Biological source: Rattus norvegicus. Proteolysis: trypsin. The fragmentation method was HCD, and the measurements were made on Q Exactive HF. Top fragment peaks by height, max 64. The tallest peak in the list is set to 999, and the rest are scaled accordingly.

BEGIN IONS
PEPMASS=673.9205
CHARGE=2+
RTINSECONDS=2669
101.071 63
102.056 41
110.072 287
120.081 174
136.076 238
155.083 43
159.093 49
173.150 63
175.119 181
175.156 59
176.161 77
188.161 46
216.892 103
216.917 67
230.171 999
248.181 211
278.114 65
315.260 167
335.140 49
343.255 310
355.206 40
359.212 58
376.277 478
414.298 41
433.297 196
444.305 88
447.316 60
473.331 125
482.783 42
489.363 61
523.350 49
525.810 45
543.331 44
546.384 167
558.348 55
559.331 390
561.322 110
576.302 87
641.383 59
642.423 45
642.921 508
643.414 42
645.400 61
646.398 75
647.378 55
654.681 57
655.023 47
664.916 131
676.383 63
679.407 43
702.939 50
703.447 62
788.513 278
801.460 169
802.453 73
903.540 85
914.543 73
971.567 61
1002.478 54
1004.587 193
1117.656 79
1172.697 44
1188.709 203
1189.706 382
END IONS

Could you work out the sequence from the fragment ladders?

Precursor record: m/z 673.9205 | charge 2+ | neutral mass 1345.826 Da.

We read the y series from the C-terminus, starting from water plus a proton (19.018):
y1 376.277: +357.259 = K(+229.16)
y2 433.297: +57.020 = G
y3 546.384: +113.087 = L/I
y5 788.513: +242.129 = tentatively E + L/I, order unknown
y6 903.540: +115.027 = D
y7 1004.587: +101.047 = T
From the last y ion up to MH+: 342.25 = L/I with the terminal +229.16

b ladder as read from the N-terminus, with a proton (1.007) as the base:
b1 343.255: +342.248 = L/I with the terminal +229.16
b2 444.305: +101.050 = T
b3 559.331: +115.026 = D
b5 801.460: +242.129 = tentatively E + L/I, order unknown
b6 914.543: +113.083 = L/I
b7 971.567: +57.024 = G
Last b ion to whole peptide (MH+, less water): 357.26 = K(+229.16)

Sequence with mass gaps: [TMT6plex]-LTD[gap 242.129]LGK[TMT6plex]. L = Leu or Ile.

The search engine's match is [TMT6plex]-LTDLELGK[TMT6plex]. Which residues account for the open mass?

242.129 Da is LE, whose residues add up to 242.127.
The peptide's calculated mass is 1345.822 Da.

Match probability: 0.99
Assigned peaks:
immonium E	102.056
cleaved tag	230.171
a1	315.260
b1	343.255
y1	376.277
y2	433.297
b2	444.305
y3	546.384
b3	559.331
parent-H2O++	664.916
y5	788.513
b5	801.460
y6	903.540
b6	914.543
b7	971.567
y7	1004.587